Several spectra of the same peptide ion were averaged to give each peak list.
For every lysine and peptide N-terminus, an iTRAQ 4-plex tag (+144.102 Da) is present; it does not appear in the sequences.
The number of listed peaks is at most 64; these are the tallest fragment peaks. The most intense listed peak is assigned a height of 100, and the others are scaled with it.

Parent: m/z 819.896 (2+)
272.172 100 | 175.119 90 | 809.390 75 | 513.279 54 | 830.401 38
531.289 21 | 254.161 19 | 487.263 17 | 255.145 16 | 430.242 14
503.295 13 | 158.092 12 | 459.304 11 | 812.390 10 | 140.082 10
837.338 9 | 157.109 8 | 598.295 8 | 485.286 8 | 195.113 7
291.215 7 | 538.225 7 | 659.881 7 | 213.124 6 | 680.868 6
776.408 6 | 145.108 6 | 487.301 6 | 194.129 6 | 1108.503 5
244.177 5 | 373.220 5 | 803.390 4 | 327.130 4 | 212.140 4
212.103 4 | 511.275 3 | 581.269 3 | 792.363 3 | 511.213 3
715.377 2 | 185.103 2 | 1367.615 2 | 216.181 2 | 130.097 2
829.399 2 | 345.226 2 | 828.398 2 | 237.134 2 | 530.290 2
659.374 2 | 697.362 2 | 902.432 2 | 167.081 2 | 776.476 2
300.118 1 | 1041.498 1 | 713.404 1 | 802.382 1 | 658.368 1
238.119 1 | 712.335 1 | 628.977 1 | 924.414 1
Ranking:
1. VEGTPSDPNPNDPR 0.99
Modified residues: only the fixed ones | Chemical formula: C65[13C]3H107N20[15N]O26 | Calculated mass: 1637.7767 Da | Matched intensity: 79% | Order not fixed by the main ion series: P5-S6, P10-D12
Marked peaks:
272.172 100 [y_2] | 175.119 90 [y_1] | 809.390 75 [y_7] | 513.279 54 [b_4-H2O] | 830.401 38 [b_7]
531.289 21 [b_4] | 254.161 19 [y_2-H2O] | 487.263 17 [none] | 255.145 16 [y_2-NH3] | 430.242 14 [b_3]
503.295 13 [a_4] | 158.092 12 [y_1-NH3] | 459.304 11 [none] | 812.390 10 [b_7-H2O] | 140.082 10 [none]
837.338 9 [none] | 157.109 8 [y_1-H2O] | 598.295 8 [y_5] | 485.286 8 [none] | 195.113 7 [none]
291.215 7 [none] | 538.225 7 [internal PNPND] | 659.881 7 [none] | 213.124 6 [none] | 680.868 6 [none]
776.408 6 [none] | 145.108 6 [tag ion] | 487.301 6 [none] | 194.129 6 [none] | 1108.503 5 [y_10]
244.177 5 [b_1] | 373.220 5 [b_2] | 803.390 4 [none] | 327.130 4 [internal DPN] | 212.140 4 [none]
212.103 4 [internal PN] | 511.275 3 [none] | 581.269 3 [y_5-NH3] | 792.363 3 [y_7-NH3] | 511.213 3 [internal PSDPN]
715.377 2 [b_6] | 185.103 2 [none] | 1367.615 2 [b_12] | 216.181 2 [a_1] | 130.097 2 [none]
829.399 2 [none] | 345.226 2 [a_2] | 828.398 2 [none] | 237.134 2 [none] | 530.290 2 [none]
659.374 2 [none] | 697.362 2 [b_6-H2O] | 902.432 2 [none] | 167.081 2 [none] | 776.476 2 [none]
300.118 1 [internal PSD] | 1041.498 1 [b_9] | 713.404 1 [none] | 802.382 1 [none] | 658.368 1 [none]
238.119 1 [none] | 712.335 1 [y_6] | 628.977 1 [none] | 924.414 1 [y_8]

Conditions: Sample species: Plasmodium falciparum. Spectra were acquired by HCD fragmentation.